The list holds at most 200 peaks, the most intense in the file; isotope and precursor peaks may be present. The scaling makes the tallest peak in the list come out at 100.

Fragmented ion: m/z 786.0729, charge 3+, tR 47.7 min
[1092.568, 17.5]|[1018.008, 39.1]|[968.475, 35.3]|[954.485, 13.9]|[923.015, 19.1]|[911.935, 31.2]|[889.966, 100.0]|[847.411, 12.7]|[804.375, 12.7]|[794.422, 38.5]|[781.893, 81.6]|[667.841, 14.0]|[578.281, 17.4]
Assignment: (pyro)-QYFRPEFLNRLDEMIVFR
How sure: strong
Formula: C110H162N28O28S | Calculated monoisotopic mass: 2355.1834 Da | Backbone bonds with an ion: 7 of 17 | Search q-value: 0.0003 | Measured neutral mass: 2355.197 Da
Marked peaks: 794.422 [y6], 889.966 [y14(2+)], 578.281 [b4], 804.375 [b6], 667.841 [b10(2+)], 781.893 [b12(2+)], 911.935 [b14(2+)], 968.475 [b15(2+)], 1018.008 [b16(2+)]

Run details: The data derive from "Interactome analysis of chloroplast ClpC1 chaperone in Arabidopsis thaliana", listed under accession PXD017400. Organism(s): Arabidopsis thaliana. enzyme=trypsin. The measurements were made on Q Exactive.